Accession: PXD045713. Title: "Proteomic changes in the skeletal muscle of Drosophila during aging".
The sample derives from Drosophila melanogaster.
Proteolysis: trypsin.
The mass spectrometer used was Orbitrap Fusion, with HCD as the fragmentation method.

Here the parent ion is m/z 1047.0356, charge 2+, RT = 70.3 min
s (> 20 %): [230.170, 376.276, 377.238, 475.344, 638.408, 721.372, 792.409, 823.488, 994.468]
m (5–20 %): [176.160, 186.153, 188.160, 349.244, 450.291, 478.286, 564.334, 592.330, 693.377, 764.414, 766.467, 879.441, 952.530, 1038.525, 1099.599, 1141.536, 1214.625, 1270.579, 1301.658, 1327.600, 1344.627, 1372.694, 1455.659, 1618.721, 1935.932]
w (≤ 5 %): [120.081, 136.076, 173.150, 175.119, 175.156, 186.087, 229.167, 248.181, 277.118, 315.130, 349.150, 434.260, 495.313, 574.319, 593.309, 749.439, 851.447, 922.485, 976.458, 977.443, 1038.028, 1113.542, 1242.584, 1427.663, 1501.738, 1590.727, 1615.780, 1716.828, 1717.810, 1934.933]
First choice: [TMT6plex]-FTNEASDFEGQYVK[TMT6plex]
Match probability: 99%
Formula: C89[13C]8H143N19[15N]2O30; Monoisotopic mass: 2092.0519 Da; Precursor mass error: +2.3 ppm; Intensity explained: 91%; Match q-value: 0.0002; Protein's organism: Drosophila melanogaster; Stretches of unproven order: none
Peak annotations: 376.276 -> y1 +K[TMT6plex] | 475.344 -> y2 +V | 638.408 -> y3 +Y | 766.467 -> y4 +Q | 823.488 -> y5 +G | 952.530 -> y6 +E | 1099.599 -> y7 +F | 1214.625 -> y8 +D | 1301.658 -> y9 +S | 1372.694 -> y10 +A | 1501.738 -> y11 +E | 1615.780 -> y12 +N | 1716.828 -> y13 +T | 377.238 -> b1 +[TMT6plex]-F | 478.286 -> b2 +T | 592.330 -> b3 +N | 721.372 -> b4 +E | 792.409 -> b5 +A | 879.441 -> b6 +S | 994.468 -> b7 +D | 1141.536 -> b8 +F | 1270.579 -> b9 +E | 1327.600 -> b10 +G | 1455.659 -> b11 +Q | 1618.721 -> b12 +Y | 749.439 -> y4-17 | 574.319 -> b3-18 | 976.458 -> b7-18 | 977.443 -> b7-17 | 349.244 -> a1 | 450.291 -> a2 | 564.334 -> a3 | 693.377 -> a4 | 764.414 -> a5 | 851.447 -> a6 | 1113.542 -> a8 | 1242.584 -> a9 | 1427.663 -> a11 | 1590.727 -> a12 | 1038.028 -> parent-18(2+) | 1038.525 -> parent-17(2+) | 186.087 -> int(GQ) | 277.118 -> int(FE) | 315.130 -> int(NEA) | 349.150 -> int(GQY) | 120.081 -> immonium F | 136.076 -> immonium Y | 230.170 -> whole tag